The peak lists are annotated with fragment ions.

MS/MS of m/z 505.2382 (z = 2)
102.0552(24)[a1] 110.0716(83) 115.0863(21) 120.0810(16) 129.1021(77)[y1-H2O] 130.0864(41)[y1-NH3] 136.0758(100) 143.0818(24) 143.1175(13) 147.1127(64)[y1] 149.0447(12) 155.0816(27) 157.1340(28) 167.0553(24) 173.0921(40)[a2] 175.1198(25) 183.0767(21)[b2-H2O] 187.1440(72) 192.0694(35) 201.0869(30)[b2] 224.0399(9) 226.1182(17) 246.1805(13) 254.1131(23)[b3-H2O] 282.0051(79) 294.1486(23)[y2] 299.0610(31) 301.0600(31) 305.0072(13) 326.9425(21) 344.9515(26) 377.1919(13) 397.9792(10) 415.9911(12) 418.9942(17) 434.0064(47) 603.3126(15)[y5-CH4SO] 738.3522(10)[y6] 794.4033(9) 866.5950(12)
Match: EAAAEMIM(+15.99)K, 0.95; alternatively EAAAEM(+15.99)IMK, 0.05
Same sequence; the site is what is uncertain.
PTMs: oxidation on M8
Elemental formula: C41H72N10O15S2
Monoisotopic mass: 1008.4620 Da
Precursor mass error: -0.2 ppm
Backbone bonds with an ion: 4 of 8
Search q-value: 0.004
Protein: Gamma-glutamyl phosphate reductase (proA, P39821)
Position in protein: 13-21
Neutral mass: 1008.462 Da

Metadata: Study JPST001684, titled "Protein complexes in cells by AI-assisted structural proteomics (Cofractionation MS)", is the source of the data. The specimen is from Bacillus subtilis subsp. subtilis str. 168. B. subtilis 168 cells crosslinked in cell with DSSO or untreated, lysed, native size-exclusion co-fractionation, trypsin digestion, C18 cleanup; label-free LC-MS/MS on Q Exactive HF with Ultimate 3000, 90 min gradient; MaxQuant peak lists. The sample: strain: 168. Protease used: trypsin.